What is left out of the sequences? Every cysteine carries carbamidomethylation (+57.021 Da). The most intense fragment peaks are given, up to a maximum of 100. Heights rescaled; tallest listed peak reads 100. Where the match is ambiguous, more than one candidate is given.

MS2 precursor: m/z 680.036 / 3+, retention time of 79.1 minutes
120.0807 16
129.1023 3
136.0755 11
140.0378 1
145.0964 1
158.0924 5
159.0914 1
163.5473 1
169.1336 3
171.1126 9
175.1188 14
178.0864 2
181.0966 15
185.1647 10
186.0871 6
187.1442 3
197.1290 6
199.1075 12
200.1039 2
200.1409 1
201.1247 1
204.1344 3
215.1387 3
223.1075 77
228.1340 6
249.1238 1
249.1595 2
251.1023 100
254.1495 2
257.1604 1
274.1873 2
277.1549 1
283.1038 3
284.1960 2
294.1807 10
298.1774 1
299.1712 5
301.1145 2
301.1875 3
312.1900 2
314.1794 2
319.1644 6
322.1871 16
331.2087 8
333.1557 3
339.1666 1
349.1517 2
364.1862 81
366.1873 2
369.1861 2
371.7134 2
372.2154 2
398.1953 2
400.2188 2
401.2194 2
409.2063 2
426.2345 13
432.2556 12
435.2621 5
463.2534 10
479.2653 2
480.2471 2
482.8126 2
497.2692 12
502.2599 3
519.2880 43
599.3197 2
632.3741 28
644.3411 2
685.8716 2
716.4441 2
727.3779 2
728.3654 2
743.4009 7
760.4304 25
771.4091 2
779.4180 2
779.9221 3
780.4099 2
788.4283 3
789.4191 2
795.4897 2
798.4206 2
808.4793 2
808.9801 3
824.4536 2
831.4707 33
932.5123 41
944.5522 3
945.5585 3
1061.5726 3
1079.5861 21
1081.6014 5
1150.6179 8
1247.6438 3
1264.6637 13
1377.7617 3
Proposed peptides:
1) SYLVPTINAFTAQLSTGVR (0.99)
PTMs: none
Chemical formula: C92H148N24O28
Cleavages seen: 15 of 18
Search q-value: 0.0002
Organism: Mycobacterium tuberculosis
Neutral mass: 2037.086 Da
Order not fixed by the main ion series: S1-Y2, P5-I7
Assigned peaks: 175.12 = y1; 274.19 = y2; 331.21 = y3; 432.26 = y4; 519.29 = y5; 632.37 = y6; 760.43 = y7; 831.47 = y8; 932.51 = y9; 1079.59 = y10; 1150.62 = y11; 1264.66 = y12; 788.43 = y15++; 251.10 = b2; 364.19 = b3; 463.25 = b4; 158.09 = y1-NH3; 257.16 = y2-NH3; 314.18 = y3-NH3; 502.26 = y5-NH3; 743.40 = y7-NH3; 371.71 = y7-H2O++; 1061.57 = y10-H2O; 1247.64 = y12-NH3; 779.42 = y15-H2O++; 223.11 = a2; 435.26 = a4; 169.13 = internal VP-CO; 171.11 = internal PT-CO; 181.10 = internal PT-H2O; 186.09 = internal NA; 187.14 = internal TI-CO; 197.13 = internal VP; 199.11 = internal PT; 200.10 = internal AQ; 200.14 = internal IN-CO; 201.12 = internal LS; 215.14 = internal TI; 228.13 = internal IN; 249.12 = internal FT; 249.16 = internal YL-CO; 277.15 = internal YL; 294.18 = internal PTI-H2O; 298.18 = internal VPT; 299.17 = internal INA; 312.19 = internal PTI; 333.16 = internal NAF; 400.22 = internal TINA; 426.23 = internal PTIN; 497.27 = internal PTINA; 644.34 = internal PTINAF; 120.08 = F immonium; 136.08 = Y immonium; 779.92 = y15-H2O++ M+1

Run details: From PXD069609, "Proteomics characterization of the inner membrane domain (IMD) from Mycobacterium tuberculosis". Taxon: Mycobacterium tuberculosis TBR27. Membrane fractions pelleted, SDS-PAGE short run, in-gel trypsin digestion; nanoLC on C18 column, 150 min gradient, Q Exactive DDA, HCD. The sample: material: inner membrane domain fraction; medium: Middlebrook 7H9 with OADC. Proteolytic enzyme: trypsin. MS/MS acquired on Q Exactive.